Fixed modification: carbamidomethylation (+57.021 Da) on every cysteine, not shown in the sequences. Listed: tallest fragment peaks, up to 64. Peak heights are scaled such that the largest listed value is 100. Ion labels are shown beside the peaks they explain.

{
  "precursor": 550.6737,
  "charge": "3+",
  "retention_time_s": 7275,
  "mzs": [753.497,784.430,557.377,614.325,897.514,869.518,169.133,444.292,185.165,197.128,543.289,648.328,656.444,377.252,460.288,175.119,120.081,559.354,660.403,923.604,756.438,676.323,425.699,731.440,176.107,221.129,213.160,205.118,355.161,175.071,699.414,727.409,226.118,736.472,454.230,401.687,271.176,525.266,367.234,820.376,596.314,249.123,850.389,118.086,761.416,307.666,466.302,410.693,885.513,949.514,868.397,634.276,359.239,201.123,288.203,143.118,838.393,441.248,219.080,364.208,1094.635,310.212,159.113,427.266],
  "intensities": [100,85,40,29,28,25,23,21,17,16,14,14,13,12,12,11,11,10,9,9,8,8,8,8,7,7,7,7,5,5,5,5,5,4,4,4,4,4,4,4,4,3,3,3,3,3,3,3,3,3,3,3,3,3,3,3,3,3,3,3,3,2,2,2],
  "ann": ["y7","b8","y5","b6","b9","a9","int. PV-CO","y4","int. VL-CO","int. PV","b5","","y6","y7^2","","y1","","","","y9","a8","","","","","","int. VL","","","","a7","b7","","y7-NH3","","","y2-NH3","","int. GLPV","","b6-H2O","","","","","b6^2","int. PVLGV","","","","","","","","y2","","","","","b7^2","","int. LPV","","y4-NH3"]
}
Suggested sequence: RSAVEALGLPVLGVLR
Match probability: 99%
PTMs: none
Calculated mass: 1648.9988 Da
Error: +0.3 ppm
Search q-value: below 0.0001
Measured neutral mass: 1648.999 Da
Order not fixed by the main ion series: R1-E5, G13-V14

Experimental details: Taxon: Dicentrarchus labrax. Recorded for this sample: material: liver; time: 85 days of feeding. Digest: trypsin. Acquired on Q Exactive.